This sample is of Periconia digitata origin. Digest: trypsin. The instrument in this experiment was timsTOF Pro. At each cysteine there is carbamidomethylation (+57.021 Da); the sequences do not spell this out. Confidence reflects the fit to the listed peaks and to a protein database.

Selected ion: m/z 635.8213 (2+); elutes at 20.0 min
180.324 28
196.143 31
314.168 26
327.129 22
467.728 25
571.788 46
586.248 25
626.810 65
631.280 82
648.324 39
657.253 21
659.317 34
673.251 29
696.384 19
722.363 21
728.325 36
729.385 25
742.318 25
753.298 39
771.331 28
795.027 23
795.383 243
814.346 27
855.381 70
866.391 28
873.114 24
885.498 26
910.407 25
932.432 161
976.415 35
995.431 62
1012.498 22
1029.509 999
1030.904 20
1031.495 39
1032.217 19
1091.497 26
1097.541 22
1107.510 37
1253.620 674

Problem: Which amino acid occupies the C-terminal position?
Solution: That is lysine (K).

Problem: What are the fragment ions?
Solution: 648.324 [y6], 932.432 [y8 +HF], 1029.509 [y9 +P], 571.788 [y10++ +I], 795.383 [b7], 910.407 [b8 +D], 1107.510 [b10-NH3], 626.810 [p-H2O++]

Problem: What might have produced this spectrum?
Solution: QIPHFDGDTIK - confident, 99%

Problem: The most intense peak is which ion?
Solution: m/z 1029.509, ion y9, the last 9 residues (PHFDGDTIK), charge 1+.

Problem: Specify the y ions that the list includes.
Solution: y6, y8, y9 and y10.